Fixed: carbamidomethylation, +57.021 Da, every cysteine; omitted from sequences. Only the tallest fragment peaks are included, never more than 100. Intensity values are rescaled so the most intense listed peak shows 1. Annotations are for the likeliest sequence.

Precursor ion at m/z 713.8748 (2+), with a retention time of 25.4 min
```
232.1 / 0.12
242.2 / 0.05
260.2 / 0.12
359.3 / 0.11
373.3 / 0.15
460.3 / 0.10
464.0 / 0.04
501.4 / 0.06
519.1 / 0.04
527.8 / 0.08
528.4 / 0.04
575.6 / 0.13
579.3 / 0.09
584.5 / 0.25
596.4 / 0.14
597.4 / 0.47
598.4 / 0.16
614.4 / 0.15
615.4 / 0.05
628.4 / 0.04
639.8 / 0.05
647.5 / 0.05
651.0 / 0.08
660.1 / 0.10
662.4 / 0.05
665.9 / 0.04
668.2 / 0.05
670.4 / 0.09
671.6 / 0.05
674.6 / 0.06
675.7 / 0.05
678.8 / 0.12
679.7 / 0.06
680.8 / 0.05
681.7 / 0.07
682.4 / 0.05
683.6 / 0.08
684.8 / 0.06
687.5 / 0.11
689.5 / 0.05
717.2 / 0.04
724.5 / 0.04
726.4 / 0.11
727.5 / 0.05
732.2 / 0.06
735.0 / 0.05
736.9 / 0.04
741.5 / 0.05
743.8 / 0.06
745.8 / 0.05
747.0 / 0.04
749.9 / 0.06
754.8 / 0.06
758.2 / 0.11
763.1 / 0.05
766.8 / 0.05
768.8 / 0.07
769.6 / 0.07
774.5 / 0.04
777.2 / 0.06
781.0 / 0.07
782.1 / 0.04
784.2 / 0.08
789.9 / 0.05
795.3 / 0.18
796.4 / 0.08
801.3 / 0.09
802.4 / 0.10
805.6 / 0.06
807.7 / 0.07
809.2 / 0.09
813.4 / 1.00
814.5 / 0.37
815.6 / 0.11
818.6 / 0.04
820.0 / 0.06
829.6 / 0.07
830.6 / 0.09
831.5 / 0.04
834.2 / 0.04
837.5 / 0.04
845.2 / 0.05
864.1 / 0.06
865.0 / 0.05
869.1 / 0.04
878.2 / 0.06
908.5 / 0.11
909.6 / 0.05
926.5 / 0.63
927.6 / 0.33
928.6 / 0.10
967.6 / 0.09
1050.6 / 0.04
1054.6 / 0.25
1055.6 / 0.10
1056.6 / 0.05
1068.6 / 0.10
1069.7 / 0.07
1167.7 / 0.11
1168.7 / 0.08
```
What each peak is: 359.3 (y3) | 460.3 (y4) | 597.4 (y5) | 726.4 (y6) | 813.4 (y7) | 926.5 (y8) | 1054.6 (y9) | 527.8 (y9++) | 1167.7 (y10) | 584.5 (y10++) | 260.2 (b2) | 373.3 (b3) | 501.4 (b4) | 614.4 (b5) | 830.6 (b7) | 967.6 (b8) | 1068.6 (b9) | 579.3 (y5-H2O) | 575.6 (y10-H2O++) | 242.2 (b2-H2O) | 596.4 (b5-H2O) | 1050.6 (b9-H2O) | 232.1 (a2) | 598.4 (y5 13C) | 615.4 (b5 13C) | 727.5 (y6 13C) | 814.5 (y7 13C) | 831.5 (b7 13C) | 927.6 (y8 13C) | 1055.6 (y9 13C) | 1069.7 (b9 13C) | 1168.7 (y10 13C)
Ranked matches:
* CVLKISEHTPSR	very high, 99%
Formula: C60H103N19O19S
Calculated monoisotopic mass: 1425.7398 Da
Precursor error: -3.4 ppm
Backbone bonds with an ion: 8 of 11
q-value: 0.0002
From protein: Fructose-bisphosphate aldolase (ALDOA, A0A8V0X7U8)
Species: Gallus gallus
Measured neutral mass: 1425.735 Da

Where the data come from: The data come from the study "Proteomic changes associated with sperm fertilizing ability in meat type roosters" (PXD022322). This sample is of Gallus gallus origin. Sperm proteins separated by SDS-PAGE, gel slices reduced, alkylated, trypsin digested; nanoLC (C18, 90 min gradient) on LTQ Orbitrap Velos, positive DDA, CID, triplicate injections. Experimental condition: material: spermatozoa. Digestion enzyme: trypsin. Data were collected on LTQ Orbitrap Velos. Fragment tolerance: 0.5 m/z.